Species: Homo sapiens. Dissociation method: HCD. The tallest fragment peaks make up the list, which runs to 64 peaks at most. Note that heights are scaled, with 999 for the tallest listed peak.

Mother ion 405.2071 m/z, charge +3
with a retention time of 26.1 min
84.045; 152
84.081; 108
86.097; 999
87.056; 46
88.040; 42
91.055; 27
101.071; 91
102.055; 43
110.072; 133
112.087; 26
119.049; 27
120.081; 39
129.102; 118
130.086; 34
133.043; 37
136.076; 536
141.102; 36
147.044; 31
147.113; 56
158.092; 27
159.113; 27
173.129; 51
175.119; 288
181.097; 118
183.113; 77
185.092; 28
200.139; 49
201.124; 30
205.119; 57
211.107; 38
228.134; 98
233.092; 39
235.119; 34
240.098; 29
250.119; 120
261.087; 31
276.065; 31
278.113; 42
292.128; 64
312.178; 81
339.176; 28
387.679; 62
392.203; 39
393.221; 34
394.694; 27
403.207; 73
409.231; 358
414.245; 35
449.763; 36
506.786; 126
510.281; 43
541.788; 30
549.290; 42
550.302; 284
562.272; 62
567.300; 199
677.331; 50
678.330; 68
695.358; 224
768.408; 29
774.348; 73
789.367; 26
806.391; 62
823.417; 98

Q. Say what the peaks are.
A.
y1 +R 175.119
y2 +H 312.178
y3 +P 409.231
y3(2+) 205.119
y4 +T 510.281
y5 +G 567.300
y6 +Q 695.358
y7 +Q 823.417
b2 +IN 228.134
y1-NH3 158.092
y3-NH3 392.203
y5-H2O 549.290
y6-NH3 678.330
y6-H2O(2+) 339.176
y7-NH3 806.391
y7-H2O(2+) 403.207
b2-NH3 211.107
a2 200.139
internal-PH 235.119
internal-NY-CO 250.119
internal-NY 278.113
internal-YQ 292.128
imm Q-NH3 84.045
imm L/I 86.097
imm N 87.056
imm Q 101.071
imm H 110.072
imm R-NH3 112.087
imm Y 136.076

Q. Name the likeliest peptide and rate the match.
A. INYQQGTPHR 99%

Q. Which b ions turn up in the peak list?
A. b2.

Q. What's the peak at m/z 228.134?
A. The m/z 228.134 peak is b2, meaning the first 2 residues (IN), charge 1+.

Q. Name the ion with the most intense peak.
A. You are looking at imm L/I at m/z 86.097, which corresponds to the immonium ion of leucine or isoleucine.

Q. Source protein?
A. Latexin (LXN, Q9BS40), residues 21 to 30.